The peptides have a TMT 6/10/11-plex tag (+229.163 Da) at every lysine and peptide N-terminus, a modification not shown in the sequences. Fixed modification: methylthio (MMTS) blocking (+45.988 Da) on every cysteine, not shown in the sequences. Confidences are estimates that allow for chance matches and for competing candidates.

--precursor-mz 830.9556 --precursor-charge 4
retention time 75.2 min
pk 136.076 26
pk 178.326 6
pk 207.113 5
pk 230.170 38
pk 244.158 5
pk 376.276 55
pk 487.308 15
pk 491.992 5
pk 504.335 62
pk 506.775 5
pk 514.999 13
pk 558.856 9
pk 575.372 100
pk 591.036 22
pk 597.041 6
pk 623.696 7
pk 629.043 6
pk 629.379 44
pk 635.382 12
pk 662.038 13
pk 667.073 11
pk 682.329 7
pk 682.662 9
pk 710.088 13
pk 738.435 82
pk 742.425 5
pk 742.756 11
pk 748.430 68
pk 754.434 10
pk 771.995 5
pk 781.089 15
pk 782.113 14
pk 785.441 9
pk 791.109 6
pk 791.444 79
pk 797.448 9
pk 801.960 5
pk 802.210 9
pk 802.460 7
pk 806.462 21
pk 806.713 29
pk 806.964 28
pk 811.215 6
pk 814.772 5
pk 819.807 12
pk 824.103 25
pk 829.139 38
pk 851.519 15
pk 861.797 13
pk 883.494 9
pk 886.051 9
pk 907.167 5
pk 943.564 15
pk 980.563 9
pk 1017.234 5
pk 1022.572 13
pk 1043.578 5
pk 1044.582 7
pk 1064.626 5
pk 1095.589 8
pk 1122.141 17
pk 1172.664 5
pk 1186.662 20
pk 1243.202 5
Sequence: SVTKLEKS[Phospho]IDDLEDELYAQK
P(correct): 75%
Other candidates: S[Phospho]VTKLEKSIDDLEDELYAQK (prob. 15%); SVT[Phospho]KLEKSIDDLEDELYAQK (prob. 10%)
Source protein: Tropomyosin alpha-1 chain (Tpm1, P58771) | Protein positions: 245-264
Assignments under the best match:
* 376.28 = y1
* 504.34 = y2
* 575.37 = y3
* 738.44 = y4
* 851.52 = y5
* 980.56 = y6
* 1095.59 = y7
* 558.86 = b6++
* 491.99 = b7+++
* 623.70 = b10+++
* 662.04 = b11+++
* 781.09 = b14+++
* 824.10 = b15+++
* 861.80 = b16+++
* 487.31 = y2-NH3
* 244.16 = y2-NH3++
* 772.00 = b8-H3PO4++
* 886.05 = b10-H3PO4++
* 943.56 = b11-H3PO4++
* 1064.63 = b13-H3PO4++
* 1122.14 = b14-H3PO4++
* 1186.66 = b15-H3PO4++
* 1243.20 = b16-H3PO4++
* 806.46 = prec-H3PO4++++
* 136.08 = imm Y
* 230.17 = intact tag
* 806.71 = prec-H3PO4++++ iso1
* 806.96 = prec-H3PO4++++ iso2

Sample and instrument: The origin of the sample is Mus musculus. Sample conditions: strain: C57BL/6J; material: quadriceps muscle; extract: TiO2 phosphopeptide enrichment (acetyl-lysine flow-through); sex: male; mixed groups: young, aged, aged + Corylin, pooled reference. The peptides come from proteins digested with trypsin. These spectra were measured on Orbitrap Fusion Lumos.